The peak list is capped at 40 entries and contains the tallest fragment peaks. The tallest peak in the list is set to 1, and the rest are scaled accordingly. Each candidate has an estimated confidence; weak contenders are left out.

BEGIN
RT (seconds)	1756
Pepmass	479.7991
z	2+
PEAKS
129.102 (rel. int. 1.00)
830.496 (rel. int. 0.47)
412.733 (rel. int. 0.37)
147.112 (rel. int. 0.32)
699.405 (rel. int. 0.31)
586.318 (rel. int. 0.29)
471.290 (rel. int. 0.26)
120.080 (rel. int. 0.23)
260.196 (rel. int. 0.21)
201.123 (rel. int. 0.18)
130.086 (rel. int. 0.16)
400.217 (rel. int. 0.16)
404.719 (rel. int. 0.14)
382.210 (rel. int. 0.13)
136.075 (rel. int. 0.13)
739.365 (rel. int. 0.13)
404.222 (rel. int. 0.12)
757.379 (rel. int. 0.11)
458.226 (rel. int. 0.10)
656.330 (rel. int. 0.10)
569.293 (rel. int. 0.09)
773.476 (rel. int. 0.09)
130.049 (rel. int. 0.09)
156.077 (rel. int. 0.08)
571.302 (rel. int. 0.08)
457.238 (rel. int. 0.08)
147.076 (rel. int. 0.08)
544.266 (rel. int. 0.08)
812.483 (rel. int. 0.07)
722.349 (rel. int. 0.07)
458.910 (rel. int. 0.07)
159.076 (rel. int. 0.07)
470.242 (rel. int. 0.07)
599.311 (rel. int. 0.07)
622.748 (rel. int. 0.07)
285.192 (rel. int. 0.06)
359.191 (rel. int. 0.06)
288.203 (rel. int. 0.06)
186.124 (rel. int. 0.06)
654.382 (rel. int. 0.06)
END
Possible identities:
1. KGASEIILK | tentative
2. KGASEILLK | tentative
I/L variants: identical fragment masses.
Measured neutral mass: 957.584 Da
Labelled peaks, taking the likeliest candidate:
m/z 129.102: y1-H2O
m/z 130.086: y1-NH3
m/z 147.112: y1
m/z 186.124: b2
m/z 260.196: y2
m/z 471.290: parent-NH3(2+)
m/z 569.293: b6-NH3
m/z 586.318: b6
m/z 699.405: b7
m/z 773.476: y7
m/z 812.483: b8
m/z 830.496: y8

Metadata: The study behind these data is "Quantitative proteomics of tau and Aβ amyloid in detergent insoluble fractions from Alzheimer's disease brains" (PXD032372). This one is from Homo sapiens. Conditions of this sample: material: frontal cortex; clinical group: Alzheimer's disease. Proteolysis was carried out with Lys-N. Spectra from Orbitrap Eclipse, fragmentation method HCD.